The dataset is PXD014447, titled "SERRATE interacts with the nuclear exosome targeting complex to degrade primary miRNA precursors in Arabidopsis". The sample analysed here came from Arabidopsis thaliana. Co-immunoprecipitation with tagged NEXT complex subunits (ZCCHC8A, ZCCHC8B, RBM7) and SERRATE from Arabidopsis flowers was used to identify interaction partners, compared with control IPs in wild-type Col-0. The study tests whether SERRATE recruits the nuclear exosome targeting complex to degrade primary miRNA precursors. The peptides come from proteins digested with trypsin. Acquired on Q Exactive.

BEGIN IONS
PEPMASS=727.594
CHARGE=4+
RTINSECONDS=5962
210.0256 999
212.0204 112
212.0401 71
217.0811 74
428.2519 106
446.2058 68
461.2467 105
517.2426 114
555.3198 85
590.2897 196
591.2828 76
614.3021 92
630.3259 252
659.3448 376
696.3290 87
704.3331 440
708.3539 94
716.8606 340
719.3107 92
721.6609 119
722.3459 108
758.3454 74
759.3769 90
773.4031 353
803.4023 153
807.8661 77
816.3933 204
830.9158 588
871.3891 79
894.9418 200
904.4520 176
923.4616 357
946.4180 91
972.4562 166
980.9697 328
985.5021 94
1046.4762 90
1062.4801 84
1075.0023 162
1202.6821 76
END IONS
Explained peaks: 461.2467 [y4] | 590.2897 [y5 +E] | 704.3331 [y6 +N] | 803.4023 [y7 +V] | 904.4520 [y8 +T] | 659.3448 [y12 2+] | 716.8606 [y13 2+ +D] | 773.4031 [y14 2+ +L] | 830.9158 [y15 2+ +D] | 894.9418 [y16 2+ +Q] | 923.4616 [y17 2+ +G] | 980.9697 [y18 2+ +N[Deamidated]] | 1046.4762 [y19 2+ +M] | 1075.0023 [y20 2+ +G] | 446.2058 [b4] | 517.2426 [b5 +A] | 630.3259 [b6 +I] | 759.3769 [b7 +E] | 816.3933 [b8 +G] | 708.3539 [y13-NH3 2+] | 972.4562 [y18-NH3 2+] | 428.2519 [int(KDAI)]
Interpretation: AMKDAIEGMN[Deamidated]GQDLDGRSITVNEAQSR (confidence 99%)
Modifications: deamidation on N10 | Bonds covered: 17 of 26 | Observed mass: 2906.347 Da